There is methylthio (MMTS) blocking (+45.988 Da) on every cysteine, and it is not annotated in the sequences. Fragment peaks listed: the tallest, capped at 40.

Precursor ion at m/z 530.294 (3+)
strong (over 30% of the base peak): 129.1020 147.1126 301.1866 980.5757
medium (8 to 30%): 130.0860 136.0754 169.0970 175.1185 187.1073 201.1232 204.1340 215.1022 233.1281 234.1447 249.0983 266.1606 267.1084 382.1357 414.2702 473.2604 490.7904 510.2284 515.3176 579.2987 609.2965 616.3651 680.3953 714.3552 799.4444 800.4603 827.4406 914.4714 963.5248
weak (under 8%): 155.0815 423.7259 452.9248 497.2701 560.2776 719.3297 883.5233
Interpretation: VDEHKPPGITTLPGK (very high)
Modifications: none
Formula: C71H117N19O22
Theoretical neutral mass: 1587.8621 Da
Matched intensity: 66%
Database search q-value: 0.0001
Precursor neutral mass: 1587.860 Da
Stretches of unproven order: E3-K5, P7-I9
Identified fragments: 147.1126 = y1; 204.1340 = y2; 301.1866 = y3; 414.2702 = y4; 515.3176 = y5; 616.3651 = y6; 883.5233 = y9; 980.5757 = y10; 490.7904 = y10(2+); 497.2701 = y14(3+); 215.1022 = b2; 609.2965 = b5; 129.1020 = y1-18; 130.0860 = y1-17; 579.2987 = b11-18(2+); 187.1073 = a2; 155.0815 = internal-PG; 249.0983 = internal-EH-18; 266.1606 = internal-HK; 267.1084 = internal-EH; 382.1357 = internal-DEH; 510.2284 = internal-DEHK

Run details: Derived from Marchantia polymorpha. Protease used: trypsin. Acquisition: HCD on Orbitrap Exploris 480.